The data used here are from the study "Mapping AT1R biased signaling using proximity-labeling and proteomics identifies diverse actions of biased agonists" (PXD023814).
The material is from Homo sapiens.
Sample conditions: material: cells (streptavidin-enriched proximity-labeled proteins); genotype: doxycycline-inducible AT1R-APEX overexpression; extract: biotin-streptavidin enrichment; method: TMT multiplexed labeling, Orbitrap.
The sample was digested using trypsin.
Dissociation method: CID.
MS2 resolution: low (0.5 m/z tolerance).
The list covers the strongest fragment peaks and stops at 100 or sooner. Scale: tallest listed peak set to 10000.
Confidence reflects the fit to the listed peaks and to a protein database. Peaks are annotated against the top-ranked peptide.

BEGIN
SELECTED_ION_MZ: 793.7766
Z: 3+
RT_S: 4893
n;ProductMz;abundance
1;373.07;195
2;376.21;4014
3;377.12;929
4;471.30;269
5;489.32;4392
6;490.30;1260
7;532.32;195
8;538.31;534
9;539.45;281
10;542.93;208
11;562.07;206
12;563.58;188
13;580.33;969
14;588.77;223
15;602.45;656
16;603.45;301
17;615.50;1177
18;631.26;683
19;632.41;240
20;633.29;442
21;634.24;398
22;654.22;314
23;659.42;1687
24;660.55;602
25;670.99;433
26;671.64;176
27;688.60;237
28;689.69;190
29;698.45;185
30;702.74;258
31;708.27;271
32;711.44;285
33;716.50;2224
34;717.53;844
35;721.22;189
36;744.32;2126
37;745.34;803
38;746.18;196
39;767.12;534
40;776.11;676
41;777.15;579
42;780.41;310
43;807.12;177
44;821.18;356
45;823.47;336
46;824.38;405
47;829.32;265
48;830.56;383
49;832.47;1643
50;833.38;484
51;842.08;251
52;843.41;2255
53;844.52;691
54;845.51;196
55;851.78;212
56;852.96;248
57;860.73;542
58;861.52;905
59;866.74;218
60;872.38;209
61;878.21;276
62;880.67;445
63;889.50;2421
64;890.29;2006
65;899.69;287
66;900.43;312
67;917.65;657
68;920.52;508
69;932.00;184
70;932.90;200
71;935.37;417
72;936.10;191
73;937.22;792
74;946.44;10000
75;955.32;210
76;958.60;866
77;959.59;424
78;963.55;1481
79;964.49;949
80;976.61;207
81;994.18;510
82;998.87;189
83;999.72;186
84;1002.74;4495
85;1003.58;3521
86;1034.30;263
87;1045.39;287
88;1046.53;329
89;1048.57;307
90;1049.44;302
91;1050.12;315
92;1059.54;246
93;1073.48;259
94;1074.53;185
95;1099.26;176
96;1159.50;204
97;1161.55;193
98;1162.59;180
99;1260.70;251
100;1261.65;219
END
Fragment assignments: 376.21 is y1 +K[TMT6plex], 489.32 is y2 +L, 659.42 is y4 +GL, 716.50 is y5 +G, 958.60 is y7 +EL, 1073.48 is y8 +D, 631.26 is b4, 744.32 is b5 +I, 843.41 is b6 +V, 1045.39 is b8 +DS, 1159.50 is b10 +GG, 580.33 is b10++, 832.47 is b14++, 889.50 is b16++ +GG, 946.44 is b17++ +L, 1002.74 is b18++ +L, 377.12 is y1 iso1, 490.30 is y2 iso1, 632.41 is b4 iso1, 660.55 is y4 iso1, 717.53 is y5 iso1, 745.34 is b5 iso1, 844.52 is b6 iso1, 959.59 is y7 iso1, 1074.53 is y8 iso1
Call: [TMT6plex]-STNVIVDSGGFDELGGLLK[TMT6plex]
Match confidence: 0.99
Competing matches: none close
Mods: a TMT 6/10/11-plex tag on the N-terminus and a TMT 6/10/11-plex tag on K19; Molecular formula: C100[13C]8H177N23[15N]2O34; Calculated mass: 2378.3099 Da; Precursor error: -0.8 ppm; Intensity explained: 58%; Protein match: Phosphatidylinositol-binding clathrin assembly protein (PICALM, Q13492); Species: Homo sapiens; Observed mass: 2378.308 Da